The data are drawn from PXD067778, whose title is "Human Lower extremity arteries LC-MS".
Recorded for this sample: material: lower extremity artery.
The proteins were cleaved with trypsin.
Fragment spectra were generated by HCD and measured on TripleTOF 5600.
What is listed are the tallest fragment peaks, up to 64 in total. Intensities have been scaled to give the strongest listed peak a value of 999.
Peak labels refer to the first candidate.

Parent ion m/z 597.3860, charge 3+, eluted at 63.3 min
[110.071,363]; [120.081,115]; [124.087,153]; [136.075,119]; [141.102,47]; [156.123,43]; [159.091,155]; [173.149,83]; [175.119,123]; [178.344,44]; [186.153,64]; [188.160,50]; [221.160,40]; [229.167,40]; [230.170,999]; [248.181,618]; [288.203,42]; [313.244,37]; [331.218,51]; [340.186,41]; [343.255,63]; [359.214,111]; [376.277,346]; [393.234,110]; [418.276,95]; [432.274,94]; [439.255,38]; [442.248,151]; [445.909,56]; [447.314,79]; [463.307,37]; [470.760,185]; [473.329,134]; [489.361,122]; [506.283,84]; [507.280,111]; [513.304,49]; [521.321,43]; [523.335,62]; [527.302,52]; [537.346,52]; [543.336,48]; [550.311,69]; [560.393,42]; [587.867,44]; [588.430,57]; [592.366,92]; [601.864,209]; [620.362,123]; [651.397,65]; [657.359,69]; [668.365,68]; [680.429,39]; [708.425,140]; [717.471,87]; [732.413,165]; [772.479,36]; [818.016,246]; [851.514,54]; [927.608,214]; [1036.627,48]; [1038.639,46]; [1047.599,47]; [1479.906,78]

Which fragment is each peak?
m/z 376.277: y1
m/z 489.361: y2
m/z 588.430: y3
m/z 717.471: y4
m/z 927.608: y6
m/z 359.214: b1
m/z 506.283: b2
m/z 432.274: b3^2
m/z 537.346: b5^2
m/z 601.864: b6^2
m/z 651.397: b7^2
m/z 331.218: a1
m/z 340.186: internal PIE
m/z 439.255: internal PIEV
m/z 120.081: imm F
m/z 230.170: whole tag

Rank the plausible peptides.
1. [TMT6plex]-EFK[TMT6plex]PIEVLK[TMT6plex] (high, 99%)